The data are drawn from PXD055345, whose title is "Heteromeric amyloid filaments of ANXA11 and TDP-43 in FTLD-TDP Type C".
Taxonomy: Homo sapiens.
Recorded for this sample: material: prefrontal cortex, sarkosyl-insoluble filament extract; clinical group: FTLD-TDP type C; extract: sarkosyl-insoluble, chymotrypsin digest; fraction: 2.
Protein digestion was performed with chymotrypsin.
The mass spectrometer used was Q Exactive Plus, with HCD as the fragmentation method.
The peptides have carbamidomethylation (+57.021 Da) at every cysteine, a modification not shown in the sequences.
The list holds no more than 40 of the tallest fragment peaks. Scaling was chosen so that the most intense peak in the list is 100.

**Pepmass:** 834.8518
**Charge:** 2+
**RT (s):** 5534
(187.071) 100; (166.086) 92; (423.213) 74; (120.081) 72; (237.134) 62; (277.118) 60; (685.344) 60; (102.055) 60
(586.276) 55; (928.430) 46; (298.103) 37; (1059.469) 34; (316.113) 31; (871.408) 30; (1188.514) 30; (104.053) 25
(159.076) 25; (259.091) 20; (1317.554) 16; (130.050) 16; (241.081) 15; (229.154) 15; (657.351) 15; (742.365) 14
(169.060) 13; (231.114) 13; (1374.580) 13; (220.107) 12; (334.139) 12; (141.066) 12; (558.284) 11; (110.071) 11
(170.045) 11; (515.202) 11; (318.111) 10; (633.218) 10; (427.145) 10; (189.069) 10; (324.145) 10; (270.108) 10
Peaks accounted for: 166.086 [y1], 237.134 [b2], 423.213 [b3], 586.276 [b4], 685.344 [b5], 742.365 [b6], 871.408 [b7], 928.430 [b8], 1059.469 [b9], 1188.514 [b10], 1317.554 [b11], 1374.580 [b12], 277.118 [y2-H2O], 334.139 [y3-H2O], 558.284 [a4], 657.351 [a5], 159.076 [int GE-CO], 169.060 [int GE-H2O], 187.071 [int GE], 189.069 [int GM], 241.081 [int EE-H2O], 259.091 [int EE], 298.103 [int EEG-H2O], 316.113 [int EEG], 318.111 [int EGM], 324.145 [int HW], 102.055 [E immonium], 104.053 [M immonium], 110.071 [H immonium], 120.081 [F immonium]
Potential peptides:
#1 VHWYVGEGMEEGEF	confident
Monoisotopic mass: 1667.6926 Da | Precursor error: -2.1 ppm | Matched intensity: 90% | Cleavages seen: 12 of 13 | Order not shown by the fragments: V1-H2